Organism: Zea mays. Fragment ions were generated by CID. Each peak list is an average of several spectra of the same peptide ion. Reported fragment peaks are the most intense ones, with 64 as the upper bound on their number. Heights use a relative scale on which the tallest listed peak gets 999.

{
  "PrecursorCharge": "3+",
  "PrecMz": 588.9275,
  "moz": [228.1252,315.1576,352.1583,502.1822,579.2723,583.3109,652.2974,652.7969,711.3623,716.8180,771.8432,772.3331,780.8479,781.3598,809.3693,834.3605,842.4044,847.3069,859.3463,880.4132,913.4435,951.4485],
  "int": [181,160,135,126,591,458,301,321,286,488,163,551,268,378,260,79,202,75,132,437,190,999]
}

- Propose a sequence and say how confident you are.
  #1 GM(ox)QEFDQAMQHLEGK (confidence 0.99)

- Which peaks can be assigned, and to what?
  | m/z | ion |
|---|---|
| 315.1576 | y(3)-H2O |
| 583.3109 | y(5) |
| 652.2974 | y(11) 2+ |
| 652.7969 | y(11) 2+ isotope |
| 711.3623 | y(6) |
| 771.8432 | y(13)-H2O 2+ |
| 780.8479 | y(13) 2+ |
| 781.3598 | y(13) 2+ isotope |
| 842.4044 | y(7) |
| 859.3463 | b(8)-CH4SO |
| 913.4435 | y(8) |